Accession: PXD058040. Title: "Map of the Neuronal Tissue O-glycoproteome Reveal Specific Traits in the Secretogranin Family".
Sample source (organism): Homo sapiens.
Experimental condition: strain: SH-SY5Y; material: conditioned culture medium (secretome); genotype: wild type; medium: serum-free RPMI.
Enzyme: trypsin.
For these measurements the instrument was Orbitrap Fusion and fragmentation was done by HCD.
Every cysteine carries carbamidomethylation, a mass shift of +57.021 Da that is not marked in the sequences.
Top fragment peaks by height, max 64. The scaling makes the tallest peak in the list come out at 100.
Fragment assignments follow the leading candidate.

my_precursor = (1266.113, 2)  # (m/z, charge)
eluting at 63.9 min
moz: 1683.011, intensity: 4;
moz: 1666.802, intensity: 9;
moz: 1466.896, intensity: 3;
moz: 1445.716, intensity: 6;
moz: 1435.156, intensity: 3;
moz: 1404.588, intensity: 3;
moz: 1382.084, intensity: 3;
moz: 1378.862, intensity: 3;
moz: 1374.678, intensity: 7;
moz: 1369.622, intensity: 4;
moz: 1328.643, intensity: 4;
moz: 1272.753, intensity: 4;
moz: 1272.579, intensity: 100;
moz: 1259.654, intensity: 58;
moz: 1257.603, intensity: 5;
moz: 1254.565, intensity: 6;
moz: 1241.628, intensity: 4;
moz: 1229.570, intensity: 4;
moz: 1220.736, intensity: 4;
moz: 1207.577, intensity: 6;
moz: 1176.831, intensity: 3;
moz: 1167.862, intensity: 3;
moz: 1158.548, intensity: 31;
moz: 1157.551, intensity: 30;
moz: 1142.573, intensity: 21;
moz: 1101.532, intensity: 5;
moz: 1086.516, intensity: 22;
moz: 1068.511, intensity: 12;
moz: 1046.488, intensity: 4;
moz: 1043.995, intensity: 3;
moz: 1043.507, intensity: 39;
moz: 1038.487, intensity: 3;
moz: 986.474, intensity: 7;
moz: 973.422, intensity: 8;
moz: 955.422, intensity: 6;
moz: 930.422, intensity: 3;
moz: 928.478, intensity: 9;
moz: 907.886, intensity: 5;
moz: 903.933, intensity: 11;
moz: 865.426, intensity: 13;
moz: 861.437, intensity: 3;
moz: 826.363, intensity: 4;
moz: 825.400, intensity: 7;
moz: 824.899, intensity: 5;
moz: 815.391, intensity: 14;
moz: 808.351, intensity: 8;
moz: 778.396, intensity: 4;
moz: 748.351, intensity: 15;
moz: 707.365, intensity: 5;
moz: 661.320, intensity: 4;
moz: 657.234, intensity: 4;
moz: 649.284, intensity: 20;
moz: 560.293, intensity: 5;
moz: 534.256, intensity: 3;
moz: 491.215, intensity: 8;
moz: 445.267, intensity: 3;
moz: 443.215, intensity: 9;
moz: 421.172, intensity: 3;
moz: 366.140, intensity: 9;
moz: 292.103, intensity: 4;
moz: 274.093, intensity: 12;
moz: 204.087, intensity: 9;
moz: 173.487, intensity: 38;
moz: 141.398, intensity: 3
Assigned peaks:
b11+: 1272.579
y12+: 1259.654
b10+ iso1: 1158.548
b10+: 1157.551
b9+: 1086.516
y8+: 865.426
b9-H2O+: 1068.511
b15+: 1666.802
int. DLDV: 443.215
int. FDLD: 491.215
b7-H2O+: 808.351
b8+: 973.422
y13+: 1374.678
b8-H2O+: 955.422
y14+: 1445.716
b11-H2O+: 1254.565
y6+: 707.365
parent-NH3++: 1257.603
y5+: 560.293
b12+: 1369.622
b7+: 826.363
y7+: 778.396
int. SAFD: 421.172
y4+: 445.267
Sequences that fit:
- EPPPEFEFIADPPSISAFDLDVV - almost certain, 99%
PTMs: none
Formula: C119H171N23O38
Share of listed intensity explained: 54%
Bond coverage: 11 of 22
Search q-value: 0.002
Protein's organism: Homo sapiens
Order not fixed by the main ion series: E1-E7, P13-I15, L20-V23